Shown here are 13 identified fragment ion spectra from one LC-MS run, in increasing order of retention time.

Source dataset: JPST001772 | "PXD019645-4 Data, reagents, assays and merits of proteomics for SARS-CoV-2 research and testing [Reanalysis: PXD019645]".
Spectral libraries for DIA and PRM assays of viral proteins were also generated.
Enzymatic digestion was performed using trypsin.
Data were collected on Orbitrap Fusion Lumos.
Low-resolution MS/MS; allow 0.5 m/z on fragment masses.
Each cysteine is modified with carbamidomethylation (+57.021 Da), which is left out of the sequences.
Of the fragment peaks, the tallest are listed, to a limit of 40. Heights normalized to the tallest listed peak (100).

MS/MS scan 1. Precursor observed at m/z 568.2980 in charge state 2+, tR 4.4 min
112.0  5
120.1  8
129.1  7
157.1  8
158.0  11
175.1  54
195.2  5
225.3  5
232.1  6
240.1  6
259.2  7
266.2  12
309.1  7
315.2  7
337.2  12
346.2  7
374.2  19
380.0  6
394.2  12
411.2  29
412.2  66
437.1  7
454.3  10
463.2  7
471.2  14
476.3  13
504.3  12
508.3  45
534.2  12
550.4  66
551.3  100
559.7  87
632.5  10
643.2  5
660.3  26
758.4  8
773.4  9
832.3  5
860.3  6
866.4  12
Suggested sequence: RLTCEISTR
Probability: 99%
Explained peaks: 129.1 a1, 157.1 y1-18, 175.1 y1, 259.2 y2-17, 266.2 b4^2+, 346.2 y3-17, 374.2 y6-18^2+, 476.3 y4, 559.7 precursor-18^2+, 643.2 b5-17, 660.3 b5, 773.4 b6, 860.3 b7, 866.4 y7

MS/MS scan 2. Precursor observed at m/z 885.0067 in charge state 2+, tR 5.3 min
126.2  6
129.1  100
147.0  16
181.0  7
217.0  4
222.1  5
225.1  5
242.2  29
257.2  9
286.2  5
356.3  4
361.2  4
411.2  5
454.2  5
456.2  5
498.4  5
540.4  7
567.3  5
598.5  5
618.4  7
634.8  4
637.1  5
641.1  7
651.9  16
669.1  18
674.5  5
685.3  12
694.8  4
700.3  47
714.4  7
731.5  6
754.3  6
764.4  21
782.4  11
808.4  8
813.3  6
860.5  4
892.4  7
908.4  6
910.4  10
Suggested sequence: LKKPPTDEELKETIK
Probability: 99%
Explained peaks: 129.1 y1-18, 147.0 y1, 225.1 b2-17, 242.2 b2, 361.2 y3, 618.4 y5, 651.9 y11^2+, 700.3 y12^2+, 714.4 y6-17, 731.5 y6, 764.4 y13^2+, 860.5 y7, 892.4 b8-17

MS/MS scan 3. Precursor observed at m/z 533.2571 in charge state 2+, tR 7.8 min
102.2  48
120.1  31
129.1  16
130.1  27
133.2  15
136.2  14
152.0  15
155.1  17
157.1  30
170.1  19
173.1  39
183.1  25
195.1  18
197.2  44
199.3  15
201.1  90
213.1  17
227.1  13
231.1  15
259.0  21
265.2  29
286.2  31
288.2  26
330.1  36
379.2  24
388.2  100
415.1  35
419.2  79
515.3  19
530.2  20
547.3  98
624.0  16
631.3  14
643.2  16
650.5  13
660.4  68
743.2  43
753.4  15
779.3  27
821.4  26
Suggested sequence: EEM(ox)LQMIR
Probability: 99%
Explained peaks: 102.2 a1, 157.1 y1-18, 231.1 a2, 259.0 b2, 288.2 y2, 388.2 b3-18, 419.2 y3, 530.2 y4-17, 547.3 y4, 660.4 y5

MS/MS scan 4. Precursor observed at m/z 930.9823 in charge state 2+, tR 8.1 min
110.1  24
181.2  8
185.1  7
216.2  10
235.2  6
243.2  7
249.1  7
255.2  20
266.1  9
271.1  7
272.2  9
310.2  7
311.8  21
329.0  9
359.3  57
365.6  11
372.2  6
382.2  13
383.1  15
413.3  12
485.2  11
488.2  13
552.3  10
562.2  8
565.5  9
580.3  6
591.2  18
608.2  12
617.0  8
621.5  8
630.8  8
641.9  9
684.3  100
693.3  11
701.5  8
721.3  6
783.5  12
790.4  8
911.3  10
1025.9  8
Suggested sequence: QSIAAHLDNQVPVESPR
Probability: 99%
Explained peaks: 110.1 Imm-H, 216.2 b2, 255.2 y2-17, 272.2 y2, 329.0 b3, 359.3 y3, 372.2 a4, 382.2 b4-18, 383.1 b4-17, 488.2 y4, 580.3 a6, 591.2 b6-17, 608.2 b6, 684.3 y6, 693.3 a7, 721.3 b7, 783.5 y7, 911.3 y8

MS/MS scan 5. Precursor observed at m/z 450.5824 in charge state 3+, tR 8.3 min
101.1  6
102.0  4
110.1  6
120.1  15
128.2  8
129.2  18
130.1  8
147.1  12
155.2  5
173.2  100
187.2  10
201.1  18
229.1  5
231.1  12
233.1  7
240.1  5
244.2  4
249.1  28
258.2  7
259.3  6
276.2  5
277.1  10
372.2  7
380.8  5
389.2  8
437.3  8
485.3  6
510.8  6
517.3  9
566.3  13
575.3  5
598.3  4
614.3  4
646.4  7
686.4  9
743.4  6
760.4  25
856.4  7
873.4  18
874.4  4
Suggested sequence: TVEFLNEKLEK
Probability: 99%
Explained peaks: 120.1 Imm-F, 129.2 y1-18, 147.1 y1, 173.2 a2, 201.1 b2, 258.2 y2-18, 276.2 y2, 380.8 y6^2+, 389.2 y3, 437.3 y7^2+, 510.8 y8^2+, 517.3 y4, 566.3 y9-18^2+, 575.3 y9^2+, 646.4 y5, 686.4 b6-18, 743.4 y6-17, 760.4 y6, 873.4 y7, 874.4 y7 isotope

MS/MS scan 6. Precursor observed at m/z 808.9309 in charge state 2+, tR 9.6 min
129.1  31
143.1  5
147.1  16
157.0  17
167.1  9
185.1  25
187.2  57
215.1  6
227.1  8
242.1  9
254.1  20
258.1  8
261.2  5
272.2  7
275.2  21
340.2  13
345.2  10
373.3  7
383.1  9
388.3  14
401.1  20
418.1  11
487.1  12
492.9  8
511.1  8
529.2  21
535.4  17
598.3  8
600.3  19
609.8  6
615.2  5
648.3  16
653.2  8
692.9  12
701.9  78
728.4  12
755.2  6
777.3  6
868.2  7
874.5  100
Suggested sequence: DVPSSEQPELFLKK
Probability: 99%
Explained peaks: 129.1 y1-18, 147.1 y1, 187.2 a2, 215.1 b2, 258.1 y2-17, 275.2 y2, 388.3 y3, 492.9 y8-18^2+, 535.4 y4, 598.3 b6-17, 609.8 y10^2+, 615.2 b6, 648.3 y5, 653.2 y11^2+, 692.9 y12-18^2+, 701.9 y12^2+, 874.5 y7

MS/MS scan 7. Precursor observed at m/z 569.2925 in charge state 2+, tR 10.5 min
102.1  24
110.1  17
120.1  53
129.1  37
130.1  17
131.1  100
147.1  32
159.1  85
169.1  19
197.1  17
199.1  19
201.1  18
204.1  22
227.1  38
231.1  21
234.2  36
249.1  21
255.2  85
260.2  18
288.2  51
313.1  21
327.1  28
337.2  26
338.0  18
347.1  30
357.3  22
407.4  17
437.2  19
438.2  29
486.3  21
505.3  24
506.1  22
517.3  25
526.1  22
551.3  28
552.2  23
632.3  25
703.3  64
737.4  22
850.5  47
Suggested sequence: SAEFADGLLSK
Probability: 99%
Explained peaks: 120.1 Imm-F, 129.1 y1-18, 131.1 a2, 147.1 y1, 159.1 b2, 234.2 y2, 260.2 a3, 288.2 b3, 347.1 y3, 517.3 y5, 632.3 y6, 703.3 y7, 850.5 y8

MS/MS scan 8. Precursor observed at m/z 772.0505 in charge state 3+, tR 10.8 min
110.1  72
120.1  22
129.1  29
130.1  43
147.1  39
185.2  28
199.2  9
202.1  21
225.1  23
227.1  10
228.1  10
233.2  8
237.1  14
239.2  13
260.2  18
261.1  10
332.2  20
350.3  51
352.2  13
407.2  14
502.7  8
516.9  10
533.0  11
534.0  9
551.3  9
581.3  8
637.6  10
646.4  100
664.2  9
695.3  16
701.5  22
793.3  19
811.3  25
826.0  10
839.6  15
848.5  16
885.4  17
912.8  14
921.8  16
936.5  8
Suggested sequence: LVHSNLEDDPEEIRMEFIK
Probability: 99%
Explained peaks: 110.1 Imm-H, 120.1 Imm-F, 129.1 y1-18, 130.1 y1-17, 147.1 y1, 185.2 a2, 260.2 y2, 332.2 b3-18, 350.3 b3, 407.2 y3, 551.3 b5, 646.4 y10^2+, 701.5 y17^3+, 793.3 b7, 826.0 y13^2+, 936.5 y7

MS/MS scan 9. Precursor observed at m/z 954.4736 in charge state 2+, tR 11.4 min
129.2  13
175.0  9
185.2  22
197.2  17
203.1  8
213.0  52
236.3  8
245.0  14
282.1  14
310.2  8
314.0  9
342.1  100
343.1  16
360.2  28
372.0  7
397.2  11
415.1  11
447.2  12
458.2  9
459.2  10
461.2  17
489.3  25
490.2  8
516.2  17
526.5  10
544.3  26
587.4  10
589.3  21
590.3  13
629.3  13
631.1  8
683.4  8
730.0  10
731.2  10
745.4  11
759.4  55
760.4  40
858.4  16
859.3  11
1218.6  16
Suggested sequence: DSPDEFPVYVGINEAKK
Probability: 90%
Explained peaks: 129.2 y1-18, 175.0 a2, 185.2 b2-18, 203.1 b2, 282.1 b3-18, 397.2 b4-18, 415.1 b4, 458.2 y4-17, 516.2 a5, 544.3 b5, 589.3 y5, 759.4 y7, 858.4 y8

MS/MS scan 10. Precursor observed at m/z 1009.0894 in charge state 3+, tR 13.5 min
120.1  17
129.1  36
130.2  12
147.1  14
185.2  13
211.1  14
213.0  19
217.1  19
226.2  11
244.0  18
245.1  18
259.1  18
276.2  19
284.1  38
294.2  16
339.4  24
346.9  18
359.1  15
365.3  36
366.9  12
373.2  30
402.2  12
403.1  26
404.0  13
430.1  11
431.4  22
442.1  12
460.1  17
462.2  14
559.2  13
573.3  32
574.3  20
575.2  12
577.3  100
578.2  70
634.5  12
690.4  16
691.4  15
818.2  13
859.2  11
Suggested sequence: TDDKICDADPFQM(ox)ENTDCYLPDAFK
Probability: 90%
Explained peaks: 120.1 Imm-F, 129.1 y1-18, 147.1 y1, 217.1 b2, 276.2 y2-18, 294.2 y2, 365.3 y3, 460.1 b4 or b8^2+, 573.3 b5, 577.3 y5, 690.4 y6

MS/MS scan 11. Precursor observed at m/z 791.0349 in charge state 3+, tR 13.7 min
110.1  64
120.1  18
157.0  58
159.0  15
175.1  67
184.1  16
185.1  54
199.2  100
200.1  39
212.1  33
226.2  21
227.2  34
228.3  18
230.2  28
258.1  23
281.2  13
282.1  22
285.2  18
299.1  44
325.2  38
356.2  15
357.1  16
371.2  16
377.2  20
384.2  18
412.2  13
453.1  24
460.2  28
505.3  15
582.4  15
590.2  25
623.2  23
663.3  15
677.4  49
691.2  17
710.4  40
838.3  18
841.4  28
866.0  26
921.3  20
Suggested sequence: SPNLTQFTEHFNNMSYWVR
Probability: 99%
Explained peaks: 110.1 Imm-H, 120.1 Imm-F, 157.0 a2, 159.0 Imm-W, 175.1 y1, 185.1 b2, 281.2 b3-18, 282.1 b3-17, 299.1 b3, 384.2 a4, 412.2 b4, 460.2 y3, 623.2 y4, 677.4 y10^2+, 710.4 y5, 841.4 y6, 866.0 y13^2+ or b15-18^2+

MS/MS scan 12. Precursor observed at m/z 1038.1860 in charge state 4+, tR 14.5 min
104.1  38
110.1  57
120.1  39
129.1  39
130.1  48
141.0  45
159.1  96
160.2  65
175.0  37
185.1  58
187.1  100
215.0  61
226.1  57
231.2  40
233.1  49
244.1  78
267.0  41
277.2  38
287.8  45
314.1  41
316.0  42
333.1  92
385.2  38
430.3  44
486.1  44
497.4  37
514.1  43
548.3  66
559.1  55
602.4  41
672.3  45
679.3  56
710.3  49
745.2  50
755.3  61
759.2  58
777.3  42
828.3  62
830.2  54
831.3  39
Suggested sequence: ADENEGYEHEETLGTTEFLNMTEHFSESQDMTNWK
Probability: 90%
Explained peaks: 104.1 Imm-M, 110.1 Imm-H, 120.1 Imm-F, 129.1 y1-18, 159.1 Imm-W, 187.1 b2, 316.0 b3, 333.1 y2, 548.3 y4, 559.1 b5, 679.3 y5

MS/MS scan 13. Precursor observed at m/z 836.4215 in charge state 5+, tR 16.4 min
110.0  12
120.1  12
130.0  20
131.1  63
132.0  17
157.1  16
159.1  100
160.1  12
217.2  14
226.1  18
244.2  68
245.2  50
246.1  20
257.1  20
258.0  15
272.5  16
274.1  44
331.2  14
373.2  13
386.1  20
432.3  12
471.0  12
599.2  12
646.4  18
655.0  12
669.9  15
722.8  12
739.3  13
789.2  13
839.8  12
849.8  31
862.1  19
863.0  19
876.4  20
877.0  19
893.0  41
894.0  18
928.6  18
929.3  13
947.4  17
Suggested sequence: LCPFLEDHKEDILCGPVWLASGLDLSGHAGMLTLTSPK
Probability: 90%
Explained peaks: 110.0 Imm-H, 120.1 Imm-F, 130.0 y1-17, 159.1 Imm-W, 226.1 y2-18, 244.2 y2, 274.1 b2, 331.2 y3, 432.3 y4, 646.4 y6, 849.8 y17^2+, 893.0 y18^2+, 928.6 y19^2+, 947.4 y9